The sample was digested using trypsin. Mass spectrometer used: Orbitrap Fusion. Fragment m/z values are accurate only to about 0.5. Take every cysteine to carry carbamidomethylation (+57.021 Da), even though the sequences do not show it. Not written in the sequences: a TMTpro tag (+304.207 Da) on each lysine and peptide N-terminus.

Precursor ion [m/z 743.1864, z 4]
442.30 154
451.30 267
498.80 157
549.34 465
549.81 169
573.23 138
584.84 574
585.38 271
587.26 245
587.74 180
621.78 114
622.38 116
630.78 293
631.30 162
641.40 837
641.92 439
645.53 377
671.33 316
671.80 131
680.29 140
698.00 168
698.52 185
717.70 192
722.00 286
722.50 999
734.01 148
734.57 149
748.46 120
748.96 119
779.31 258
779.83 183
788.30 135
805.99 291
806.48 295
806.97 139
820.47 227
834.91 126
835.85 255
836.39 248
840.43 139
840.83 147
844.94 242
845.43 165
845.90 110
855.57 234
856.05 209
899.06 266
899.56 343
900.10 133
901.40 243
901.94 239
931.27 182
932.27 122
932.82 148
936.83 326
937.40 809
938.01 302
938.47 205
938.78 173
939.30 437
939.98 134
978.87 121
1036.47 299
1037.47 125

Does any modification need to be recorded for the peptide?
No, there is none to report.

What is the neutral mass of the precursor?
Neutral mass: 2968.716 Da; formula: (m/z − 1.00728) × 4.

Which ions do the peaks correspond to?
451.30 is y1 | 549.34 is y4 2+ | 584.84 is y5 2+ | 641.40 is y6 2+ | 645.53 is y12 3+ | 671.33 is b9-H2O 2+ | 680.29 is b9 2+ | 788.30 is b11 2+ | 805.99 is y9 2+ | 820.47 is b4 | 844.94 is b12 2+ | 855.57 is y10 2+ | 899.56 is y11 2+ | 901.40 is b13 2+ | 937.40 is b14 2+ | 1036.47 is b6 | 1037.47 is b6 isotope

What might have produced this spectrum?
ICIESEHSVDTLLATLKK [very strong]

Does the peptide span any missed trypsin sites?
1 missed: after K17.

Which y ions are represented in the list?
y1, y4, y5, y6, y9, y10, y11 and y12.

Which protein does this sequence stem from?
Copper transport protein ATOX1 (ATOX1, H9Z3B8), residues 40 to 57 (other genes whose proteins hold it: 1).

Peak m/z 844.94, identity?
Peak at m/z 844.94, assigned b12 2+: the first 12 residues (ICIESEHSVDTL), charge 2+.